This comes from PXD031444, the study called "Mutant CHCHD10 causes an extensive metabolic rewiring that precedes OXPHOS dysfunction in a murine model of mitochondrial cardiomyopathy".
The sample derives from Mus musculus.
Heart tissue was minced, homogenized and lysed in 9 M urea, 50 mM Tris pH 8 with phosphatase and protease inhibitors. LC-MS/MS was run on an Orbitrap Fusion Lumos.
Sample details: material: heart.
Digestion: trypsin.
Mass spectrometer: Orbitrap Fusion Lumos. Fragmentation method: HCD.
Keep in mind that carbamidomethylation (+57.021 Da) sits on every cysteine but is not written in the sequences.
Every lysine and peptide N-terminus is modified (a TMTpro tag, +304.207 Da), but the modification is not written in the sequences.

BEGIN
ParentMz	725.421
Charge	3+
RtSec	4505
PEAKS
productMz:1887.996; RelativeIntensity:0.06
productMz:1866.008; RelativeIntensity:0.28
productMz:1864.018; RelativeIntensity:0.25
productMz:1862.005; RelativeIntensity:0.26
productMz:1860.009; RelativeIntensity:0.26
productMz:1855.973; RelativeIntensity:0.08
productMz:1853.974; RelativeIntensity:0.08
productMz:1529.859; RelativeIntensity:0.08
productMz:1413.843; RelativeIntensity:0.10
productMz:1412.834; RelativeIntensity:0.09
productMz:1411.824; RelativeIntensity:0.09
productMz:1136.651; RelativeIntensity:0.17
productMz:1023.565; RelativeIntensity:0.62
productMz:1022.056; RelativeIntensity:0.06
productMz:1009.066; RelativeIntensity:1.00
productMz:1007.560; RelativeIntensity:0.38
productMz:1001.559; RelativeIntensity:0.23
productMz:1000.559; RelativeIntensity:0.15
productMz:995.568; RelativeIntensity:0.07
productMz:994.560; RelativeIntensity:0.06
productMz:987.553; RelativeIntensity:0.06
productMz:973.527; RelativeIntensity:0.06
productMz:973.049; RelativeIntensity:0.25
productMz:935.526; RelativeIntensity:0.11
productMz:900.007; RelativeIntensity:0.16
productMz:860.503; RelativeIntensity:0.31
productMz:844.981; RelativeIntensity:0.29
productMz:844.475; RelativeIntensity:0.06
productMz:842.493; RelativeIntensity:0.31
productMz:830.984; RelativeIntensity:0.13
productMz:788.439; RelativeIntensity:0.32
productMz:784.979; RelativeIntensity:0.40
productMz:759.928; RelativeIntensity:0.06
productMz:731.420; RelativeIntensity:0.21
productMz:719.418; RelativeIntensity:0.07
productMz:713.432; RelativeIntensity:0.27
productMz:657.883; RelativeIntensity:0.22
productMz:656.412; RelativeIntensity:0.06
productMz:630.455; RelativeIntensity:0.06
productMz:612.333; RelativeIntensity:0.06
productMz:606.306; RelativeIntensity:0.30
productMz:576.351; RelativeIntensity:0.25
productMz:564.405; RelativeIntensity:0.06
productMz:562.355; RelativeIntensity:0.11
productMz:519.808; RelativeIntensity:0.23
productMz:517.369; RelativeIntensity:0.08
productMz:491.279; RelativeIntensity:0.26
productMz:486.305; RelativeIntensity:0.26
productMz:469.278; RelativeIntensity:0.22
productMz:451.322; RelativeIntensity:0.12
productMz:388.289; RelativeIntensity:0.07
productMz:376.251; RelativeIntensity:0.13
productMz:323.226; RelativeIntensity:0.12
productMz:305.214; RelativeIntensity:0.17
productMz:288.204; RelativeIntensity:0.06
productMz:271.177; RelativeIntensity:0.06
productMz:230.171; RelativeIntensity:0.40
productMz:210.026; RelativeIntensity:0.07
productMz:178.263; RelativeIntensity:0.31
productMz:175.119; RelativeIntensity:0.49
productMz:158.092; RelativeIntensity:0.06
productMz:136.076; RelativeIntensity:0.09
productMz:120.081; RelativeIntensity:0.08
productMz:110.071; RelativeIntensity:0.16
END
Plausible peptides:
* ADDKIYFGGLPTLR (confidence 0.99)
Modifications: only the fixed ones
Elemental formula: C88[13C]14H162N20[15N]4O27
Bonds covered: 12 of 13
Protein: Laminin subunit alpha-2 (Lama2, Q60675)
Residues: 2460-2473
Order taken from the database: P11-T12
Matched peaks: 120.081 (imm(F)) | 136.076 (imm(Y)) | 158.092 (y1-NH3) | 175.119 (y1) | 271.177 (y2-NH3) | 288.204 (y2) | 305.214 (intact tag) | 376.251 (b1) | 469.278 (y4-NH3) | 486.305 (y4) | 491.279 (b2) | 519.808 (b4++) | 576.351 (b5++) | 606.306 (b3) | 656.412 (y6) | 657.883 (b6++) | 713.432 (y7) | 719.418 (parent-H2O+++) | 731.420 (b7++) | 759.928 (b8++) | 784.979 (y11++) | 788.439 (b9++) | 842.493 (y12++) | 844.981 (b10++) | 860.503 (y8) | 900.007 (y13++) | 935.526 (b12-NH3++) | 1023.565 (y9) | 1136.651 (y10)